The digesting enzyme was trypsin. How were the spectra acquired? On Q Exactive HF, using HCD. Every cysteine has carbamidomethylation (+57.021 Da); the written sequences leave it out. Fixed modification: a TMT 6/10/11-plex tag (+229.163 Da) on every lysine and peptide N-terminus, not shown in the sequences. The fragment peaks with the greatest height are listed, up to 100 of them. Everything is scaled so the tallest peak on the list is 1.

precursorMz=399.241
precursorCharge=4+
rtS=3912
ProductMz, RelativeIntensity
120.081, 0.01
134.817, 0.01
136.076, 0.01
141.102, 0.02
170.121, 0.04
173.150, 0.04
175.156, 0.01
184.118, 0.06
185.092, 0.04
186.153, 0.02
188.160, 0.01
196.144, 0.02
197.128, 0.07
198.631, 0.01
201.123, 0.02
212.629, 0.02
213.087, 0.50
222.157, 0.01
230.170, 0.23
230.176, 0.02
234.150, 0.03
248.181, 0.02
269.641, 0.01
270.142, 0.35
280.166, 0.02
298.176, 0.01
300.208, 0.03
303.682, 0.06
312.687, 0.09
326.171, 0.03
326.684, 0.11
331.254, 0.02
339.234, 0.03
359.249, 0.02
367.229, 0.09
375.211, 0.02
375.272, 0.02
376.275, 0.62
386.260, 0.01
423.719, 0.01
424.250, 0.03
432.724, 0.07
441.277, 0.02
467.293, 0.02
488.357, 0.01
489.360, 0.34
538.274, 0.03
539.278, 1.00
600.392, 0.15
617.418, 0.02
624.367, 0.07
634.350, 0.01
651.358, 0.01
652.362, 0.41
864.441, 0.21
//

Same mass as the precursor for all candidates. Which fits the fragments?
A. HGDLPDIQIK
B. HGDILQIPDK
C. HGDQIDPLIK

Answer: A

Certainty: confident, 99%
Assignments:
ion	m/z
b1²⁺	184.12
int PD-CO	185.09
b2²⁺	212.63
int PD	213.09
intact tag	230.17
b3²⁺	270.14
int DLP	326.17
b4²⁺	326.68
a1	339.23
y1-NH3	359.25
b1	367.23
b5²⁺	375.21
y1	376.28
b6-H2O²⁺	423.72
b2	424.25
b6²⁺	432.72
y2	489.36
b3	539.28
y3-NH3	600.39
y3	617.42
a4	624.37
b4-H2O	634.35
b4	652.36
b6	864.44